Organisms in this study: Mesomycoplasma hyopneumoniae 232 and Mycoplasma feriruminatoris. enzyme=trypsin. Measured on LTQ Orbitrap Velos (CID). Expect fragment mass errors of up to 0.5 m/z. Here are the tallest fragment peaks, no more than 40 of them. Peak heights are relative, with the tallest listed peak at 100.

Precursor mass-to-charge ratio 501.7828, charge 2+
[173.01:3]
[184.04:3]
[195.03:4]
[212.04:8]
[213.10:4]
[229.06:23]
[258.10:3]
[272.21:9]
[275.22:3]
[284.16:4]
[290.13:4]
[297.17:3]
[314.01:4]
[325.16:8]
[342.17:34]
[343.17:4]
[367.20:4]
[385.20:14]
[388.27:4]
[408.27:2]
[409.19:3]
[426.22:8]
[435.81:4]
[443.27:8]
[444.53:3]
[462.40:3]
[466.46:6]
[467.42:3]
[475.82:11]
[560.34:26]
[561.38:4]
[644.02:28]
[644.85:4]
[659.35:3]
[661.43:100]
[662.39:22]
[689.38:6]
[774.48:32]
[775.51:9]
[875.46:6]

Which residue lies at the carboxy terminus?
Lysine (K)

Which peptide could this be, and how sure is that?
NNITATLQK [99%]

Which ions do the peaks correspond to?
212.04 → b2-NH3
229.06 → b2
258.10 → y2-NH3
275.22 → y2
325.16 → b3-NH3
342.17 → b3
388.27 → y3
426.22 → b4-NH3
443.27 → b4
560.34 → y5
561.38 → y5 M+1
661.43 → y6
662.39 → y6 M+1
774.48 → y7
775.51 → y7 M+1